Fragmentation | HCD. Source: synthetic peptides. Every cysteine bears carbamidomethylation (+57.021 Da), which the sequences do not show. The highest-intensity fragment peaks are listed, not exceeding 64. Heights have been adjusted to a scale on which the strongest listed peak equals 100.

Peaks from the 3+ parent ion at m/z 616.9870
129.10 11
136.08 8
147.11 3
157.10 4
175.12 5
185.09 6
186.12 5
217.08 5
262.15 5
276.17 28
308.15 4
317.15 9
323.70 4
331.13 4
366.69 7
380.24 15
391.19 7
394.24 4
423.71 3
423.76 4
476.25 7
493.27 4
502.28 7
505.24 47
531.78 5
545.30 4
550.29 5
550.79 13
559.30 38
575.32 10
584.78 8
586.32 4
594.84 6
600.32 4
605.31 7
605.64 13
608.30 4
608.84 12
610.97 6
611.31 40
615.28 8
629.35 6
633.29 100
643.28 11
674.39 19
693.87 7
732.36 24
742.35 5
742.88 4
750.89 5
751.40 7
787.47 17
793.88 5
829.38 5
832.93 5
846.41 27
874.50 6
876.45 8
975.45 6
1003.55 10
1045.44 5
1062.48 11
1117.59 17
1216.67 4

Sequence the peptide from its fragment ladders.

The 3+ precursor at m/z 616.9870 corresponds to a neutral mass of 1847.939 Da.

From a start of water plus a proton (19.018), the y ions read from the C-terminal end:
y1 175.12: +156.10 = R
y2 276.17: +101.05 = T
y3 391.19: +115.02 = D
y4 505.24: +114.05 = N
y5 633.29: +128.05 = Q
y6 732.36: +99.07 = V
y7 846.41: +114.05 = N
y8 975.45: +129.04 = E
y9 1062.48: +87.03 = S
MH+ minus the last y ion: 786.47 = a gap, not read here

b-ion ladder, read starting at the N-terminus, from a single proton (1.007):
b2 185.09: +184.08 = a gap that may be P + S (this step gives no order)
b4 476.25: +291.16 = a gap that may be K + Y (this step gives no order)
b5 575.32: +99.07 = V
b6 674.39: +99.07 = V
b7 787.47: +113.08 = L/I
b8 874.50: +87.03 = S
b9 1003.55: +129.05 = E
b10 1117.59: +114.04 = N
b11 1216.67: +99.08 = V

What the steps support is [184.08][291.16]VVLSENVQNDTR; they leave the rest open. Read L as L or I.

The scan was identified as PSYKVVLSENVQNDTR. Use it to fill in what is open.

184.08: PS, 184.085 by calculation
291.16: YK, 291.158 by calculation
Calculated mass 1847.938 Da; observed 1847.939 Da.

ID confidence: 0.99
Identified fragments:
y5	633.29
y4	505.24
parent-NH3+++	611.31
b10++	559.30
y2	276.17
y7	846.41
y6	732.36
b6	674.39
b10	1117.59
b7	787.47
b10-NH3++	550.79
b11++	608.84
y9	1062.48
b9	1003.55
b5	575.32
y5++	317.15
immonium Y	136.08
y5-H2O	615.28
y15++	876.45
b9++	502.28
y3	391.19
y13++	751.40
b4	476.25
y6++	366.69
b8	874.50
b2	185.09
y8	975.45
b10-H2O++	550.29
y1	175.12
y7-NH3	829.38
int SE	217.08
y14++	832.93
int SEN	331.13
b11	1216.67
y5-H2O++	308.15
a2	157.10
b7++	394.24
b11-NH3++	600.32
b9-H2O++	493.27
y13-NH3++	742.88
y7++	423.71